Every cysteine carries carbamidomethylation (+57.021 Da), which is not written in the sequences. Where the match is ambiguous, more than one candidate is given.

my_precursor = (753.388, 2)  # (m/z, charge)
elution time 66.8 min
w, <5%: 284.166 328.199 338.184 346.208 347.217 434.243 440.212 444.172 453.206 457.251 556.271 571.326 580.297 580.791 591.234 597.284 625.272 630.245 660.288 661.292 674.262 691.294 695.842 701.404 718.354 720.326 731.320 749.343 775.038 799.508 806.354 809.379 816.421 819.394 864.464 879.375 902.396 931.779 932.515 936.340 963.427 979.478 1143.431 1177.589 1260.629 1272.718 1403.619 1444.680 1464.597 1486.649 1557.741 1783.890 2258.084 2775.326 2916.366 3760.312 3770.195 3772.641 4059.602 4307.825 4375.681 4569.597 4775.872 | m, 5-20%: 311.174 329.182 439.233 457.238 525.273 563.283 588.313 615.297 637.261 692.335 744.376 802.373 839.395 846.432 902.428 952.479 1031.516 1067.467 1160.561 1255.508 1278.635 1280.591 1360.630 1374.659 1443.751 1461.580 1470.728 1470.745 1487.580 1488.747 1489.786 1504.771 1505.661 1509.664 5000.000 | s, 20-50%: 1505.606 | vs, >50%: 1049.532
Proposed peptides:
1) LNTQPLFEEWTK (0.99)
Calculated monoisotopic mass: 1504.7562 Da
Bond coverage: 7 of 11
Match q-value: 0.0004
Precursor neutral mass: 1504.761 Da
Order not fixed by the main ion series: L1-N2, F7-E8, W10-K12
Fragment ions: b3-H2O at 311.17, b3 at 329.18, y3 at 434.24, b4-H2O at 439.23, b4-NH3 at 440.21, b4 at 457.24, y8^2+ at 525.27, y4 at 563.28, y9-H2O^2+ at 580.30, y9-NH3^2+ at 580.79, precursor-H2O^2+ at 744.38, int PLFEEW at 802.37, y6 at 839.40, y7 at 952.48, y8-H2O at 1031.52, y8 at 1049.53, y9-NH3 at 1160.56, y9 at 1177.59, y10-H2O at 1260.63, y10 at 1278.64, y11-H2O at 1374.66

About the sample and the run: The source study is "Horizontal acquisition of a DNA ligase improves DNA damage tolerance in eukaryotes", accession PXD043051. Sampled organism(s): Adineta vaga. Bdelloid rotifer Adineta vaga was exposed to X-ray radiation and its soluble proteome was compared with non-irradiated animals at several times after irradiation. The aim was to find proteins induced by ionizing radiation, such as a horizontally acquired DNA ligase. Enzyme used for proteolysis: trypsin. The data come from timsTOF Pro.